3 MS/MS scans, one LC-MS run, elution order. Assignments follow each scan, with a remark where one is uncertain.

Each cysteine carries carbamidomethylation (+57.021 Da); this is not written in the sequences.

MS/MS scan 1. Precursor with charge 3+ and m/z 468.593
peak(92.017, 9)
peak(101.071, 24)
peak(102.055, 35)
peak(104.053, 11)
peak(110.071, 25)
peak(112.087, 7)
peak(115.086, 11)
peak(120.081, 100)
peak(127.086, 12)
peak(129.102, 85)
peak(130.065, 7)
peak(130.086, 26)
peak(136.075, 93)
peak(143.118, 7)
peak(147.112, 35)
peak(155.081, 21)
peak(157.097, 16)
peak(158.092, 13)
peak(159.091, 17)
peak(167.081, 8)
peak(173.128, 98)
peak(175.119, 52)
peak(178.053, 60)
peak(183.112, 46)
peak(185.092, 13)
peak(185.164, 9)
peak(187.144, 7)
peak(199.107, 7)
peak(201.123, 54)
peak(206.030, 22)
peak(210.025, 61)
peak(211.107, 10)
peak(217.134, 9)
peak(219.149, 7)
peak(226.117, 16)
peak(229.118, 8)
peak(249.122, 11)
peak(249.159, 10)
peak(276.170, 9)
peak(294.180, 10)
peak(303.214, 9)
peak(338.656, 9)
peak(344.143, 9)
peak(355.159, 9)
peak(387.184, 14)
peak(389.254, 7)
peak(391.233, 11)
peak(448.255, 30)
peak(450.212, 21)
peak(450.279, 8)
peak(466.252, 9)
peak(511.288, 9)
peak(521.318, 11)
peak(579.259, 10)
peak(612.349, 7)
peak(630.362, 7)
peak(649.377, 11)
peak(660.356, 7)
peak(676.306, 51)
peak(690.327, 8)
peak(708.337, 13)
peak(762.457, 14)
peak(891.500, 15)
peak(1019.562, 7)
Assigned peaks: 175.119: y1, 303.214: y2, 450.279: y3, 521.318: y4, 649.377: y5, 762.457: y6, 891.500: y7, 1019.562: y8, 201.123: b2, 158.092: y1-NH3, 217.134: y3-NH3 2+, 183.112: b2-H2O, 173.128: a2, 355.159: internal PQE, 101.071: immonium Q, 102.055: immonium E, 112.087: immonium R-NH3, 120.081: immonium F
First choice: SLSPQELQAFKR
P(correct): 99%
Other contenders: nothing close
Modifications: none
Monoisotopic mass: 1402.7569 Da

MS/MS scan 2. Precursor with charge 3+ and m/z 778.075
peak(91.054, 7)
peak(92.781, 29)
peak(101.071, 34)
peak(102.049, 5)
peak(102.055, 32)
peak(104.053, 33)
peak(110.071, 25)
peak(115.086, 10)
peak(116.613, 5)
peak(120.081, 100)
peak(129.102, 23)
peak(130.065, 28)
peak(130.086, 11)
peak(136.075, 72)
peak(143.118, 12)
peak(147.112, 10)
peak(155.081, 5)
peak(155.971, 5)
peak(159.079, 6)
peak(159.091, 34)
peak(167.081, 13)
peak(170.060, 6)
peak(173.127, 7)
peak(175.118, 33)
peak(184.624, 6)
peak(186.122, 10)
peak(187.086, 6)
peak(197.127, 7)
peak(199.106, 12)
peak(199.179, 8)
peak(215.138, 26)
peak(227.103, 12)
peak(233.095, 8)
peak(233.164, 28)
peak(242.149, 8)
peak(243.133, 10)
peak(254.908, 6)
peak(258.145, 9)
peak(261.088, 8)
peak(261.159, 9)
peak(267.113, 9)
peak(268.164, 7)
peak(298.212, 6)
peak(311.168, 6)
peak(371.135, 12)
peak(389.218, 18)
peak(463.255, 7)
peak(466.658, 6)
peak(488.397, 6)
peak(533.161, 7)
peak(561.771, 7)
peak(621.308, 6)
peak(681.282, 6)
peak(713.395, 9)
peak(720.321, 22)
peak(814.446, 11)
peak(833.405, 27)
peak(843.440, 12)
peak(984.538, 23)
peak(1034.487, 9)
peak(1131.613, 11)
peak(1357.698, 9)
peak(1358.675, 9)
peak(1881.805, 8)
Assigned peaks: 175.118: y1, 713.395: y5, 814.446: y6, 984.538: y8, 1131.613: y9, 1357.698: y11, 843.440: y14 2+, 261.159: b2, 389.218: b3, 233.164: a2, 101.071: immonium Q, 102.055: immonium E, 120.081: immonium F, 136.075: immonium Y, 159.091: immonium W
First choice: FIQAWQSLPEFGLTYYLVR at M+1
P(correct): 80%
Other contenders: FIQAWQ[Deamidated]SLPEFGLTYYLVR 10%
The 1 Da shift has two readings: isotope or deamidation.

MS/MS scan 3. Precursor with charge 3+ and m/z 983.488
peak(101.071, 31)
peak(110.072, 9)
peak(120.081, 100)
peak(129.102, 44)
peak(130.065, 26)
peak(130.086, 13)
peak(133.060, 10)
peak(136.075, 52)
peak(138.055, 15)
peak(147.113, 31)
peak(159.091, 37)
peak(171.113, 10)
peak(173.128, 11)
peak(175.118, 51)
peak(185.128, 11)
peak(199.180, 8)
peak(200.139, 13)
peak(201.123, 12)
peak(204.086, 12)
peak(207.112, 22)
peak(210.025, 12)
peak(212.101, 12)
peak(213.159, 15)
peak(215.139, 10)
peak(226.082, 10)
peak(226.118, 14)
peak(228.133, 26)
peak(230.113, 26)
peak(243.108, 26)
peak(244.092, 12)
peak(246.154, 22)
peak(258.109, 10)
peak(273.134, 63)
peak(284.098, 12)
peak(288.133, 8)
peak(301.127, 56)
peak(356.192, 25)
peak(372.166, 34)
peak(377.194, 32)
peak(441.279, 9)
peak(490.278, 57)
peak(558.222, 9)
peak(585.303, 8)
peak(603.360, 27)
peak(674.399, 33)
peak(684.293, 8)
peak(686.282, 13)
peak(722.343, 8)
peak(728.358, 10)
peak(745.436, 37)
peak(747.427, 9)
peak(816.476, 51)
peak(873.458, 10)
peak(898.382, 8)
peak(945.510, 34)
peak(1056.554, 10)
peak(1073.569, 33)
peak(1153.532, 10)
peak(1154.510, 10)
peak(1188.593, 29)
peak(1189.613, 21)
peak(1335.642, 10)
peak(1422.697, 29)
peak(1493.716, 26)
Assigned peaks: 175.118: y1, 246.154: y2, 377.194: y3, 490.278: y4, 603.360: y5, 674.399: y6, 745.436: y7, 816.476: y8, 945.510: y9, 1073.569: y10, 1188.593: y11, 1335.642: y12, 1422.697: y13, 1493.716: y14, 301.127: b2, 372.166: b3, 558.222: b5, 686.282: b6, 1056.554: y10-NH3, 284.098: b2-NH3, 273.134: a2, 185.128: internal IA, 200.139: internal NI-CO, 212.101: internal QT-H2O, 228.133: internal NI, 230.113: internal QT, 243.108: internal QN, 244.092: internal DQ, 258.109: internal QE, 356.192: internal IQN, 101.071: immonium Q, 120.081: immonium F, 159.091: immonium W
First choice: NWADAQTQIQNIAASFDQEAAAILMAR at M+1
P(correct): 90%
Other contenders: nothing close
Modifications: none
Monoisotopic mass: 2946.4294 Da

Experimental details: Sample origin: Homo sapiens. Peptides were generated by digestion with trypsin. Ions fragmented via HCD.